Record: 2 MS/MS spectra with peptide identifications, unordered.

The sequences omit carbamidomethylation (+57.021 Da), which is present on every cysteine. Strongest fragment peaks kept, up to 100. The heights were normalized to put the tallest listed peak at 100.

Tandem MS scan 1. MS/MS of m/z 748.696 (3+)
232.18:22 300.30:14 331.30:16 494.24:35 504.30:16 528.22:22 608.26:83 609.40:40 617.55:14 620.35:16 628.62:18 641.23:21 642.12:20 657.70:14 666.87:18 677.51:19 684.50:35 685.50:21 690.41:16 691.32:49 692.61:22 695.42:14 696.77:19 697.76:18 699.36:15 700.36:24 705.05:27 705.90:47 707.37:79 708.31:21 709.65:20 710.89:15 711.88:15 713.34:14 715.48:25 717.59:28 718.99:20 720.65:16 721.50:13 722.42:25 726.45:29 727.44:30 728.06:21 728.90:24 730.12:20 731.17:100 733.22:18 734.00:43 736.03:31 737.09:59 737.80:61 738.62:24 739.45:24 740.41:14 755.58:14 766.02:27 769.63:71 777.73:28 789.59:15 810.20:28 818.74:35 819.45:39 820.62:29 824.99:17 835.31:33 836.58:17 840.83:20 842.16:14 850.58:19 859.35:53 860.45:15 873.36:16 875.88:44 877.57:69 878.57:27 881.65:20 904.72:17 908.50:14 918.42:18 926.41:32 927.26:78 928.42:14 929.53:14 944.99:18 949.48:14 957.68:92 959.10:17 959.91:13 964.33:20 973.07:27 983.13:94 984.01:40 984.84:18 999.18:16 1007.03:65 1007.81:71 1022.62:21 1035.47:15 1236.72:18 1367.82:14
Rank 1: IWEVYGSTEGNMGLVNYVGR (confidence 0.99)
Labelled peaks: 957.68: b17 2+, 608.26: y5, 707.37: y6, 769.63: b14 2+, 877.57: y8, 1007.03: b18 2+, 859.35: y16 2+ or y8-H2O, 691.32: b5, 875.88: b16 2+, 609.40: y5 iso1, 684.50: b12 2+, 494.24: y4, 818.74: b15 2+, 835.31: b7, 973.07: y18 2+, 878.57: y8 iso1, 528.22: b4, 232.18: y2, 708.31: y6 iso1, 918.42: b8-H2O, 331.30: y3, 1035.47: b19 2+, 908.50: y17 2+

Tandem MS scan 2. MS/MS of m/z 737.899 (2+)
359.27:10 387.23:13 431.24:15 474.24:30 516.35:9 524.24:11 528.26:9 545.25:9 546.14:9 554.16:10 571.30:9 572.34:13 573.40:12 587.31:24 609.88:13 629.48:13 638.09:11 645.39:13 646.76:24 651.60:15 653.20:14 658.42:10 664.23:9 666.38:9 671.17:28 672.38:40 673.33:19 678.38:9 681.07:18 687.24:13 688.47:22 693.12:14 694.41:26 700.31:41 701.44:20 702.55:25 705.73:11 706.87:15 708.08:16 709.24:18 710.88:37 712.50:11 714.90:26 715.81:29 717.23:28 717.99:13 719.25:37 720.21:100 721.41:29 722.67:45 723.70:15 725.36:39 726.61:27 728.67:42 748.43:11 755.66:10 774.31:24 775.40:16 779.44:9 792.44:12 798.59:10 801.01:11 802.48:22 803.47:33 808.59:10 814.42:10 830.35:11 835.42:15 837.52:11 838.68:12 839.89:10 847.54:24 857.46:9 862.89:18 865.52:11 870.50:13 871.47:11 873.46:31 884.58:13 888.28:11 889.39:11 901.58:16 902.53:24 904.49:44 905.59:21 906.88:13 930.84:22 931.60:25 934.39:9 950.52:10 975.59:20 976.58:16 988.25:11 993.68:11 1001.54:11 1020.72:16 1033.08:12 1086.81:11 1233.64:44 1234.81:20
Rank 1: IQEEAGFLIDALR (confidence 0.99)
Labelled peaks: 1233.64: y11, 904.49: y8, 728.67: parent-H2O 2+, 700.31: y6, 474.24: y4, 587.31: y5, 847.54: y7, 905.59: y8 iso1, 975.59: y9, 701.44: y6 iso1, 1234.81: y11 iso1, 1001.54: b9, 359.27: y3, 554.16: b5-NH3, 571.30: b5

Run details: The sample under study is from Homo sapiens. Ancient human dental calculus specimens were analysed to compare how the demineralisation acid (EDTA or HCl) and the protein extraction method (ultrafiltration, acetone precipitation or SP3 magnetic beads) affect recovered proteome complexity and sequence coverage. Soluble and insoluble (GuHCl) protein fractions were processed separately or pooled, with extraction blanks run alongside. Conditions of this sample: material: ancient dental calculus. The proteins underwent trypsin digestion. MS2 resolution: low (0.5 m/z tolerance).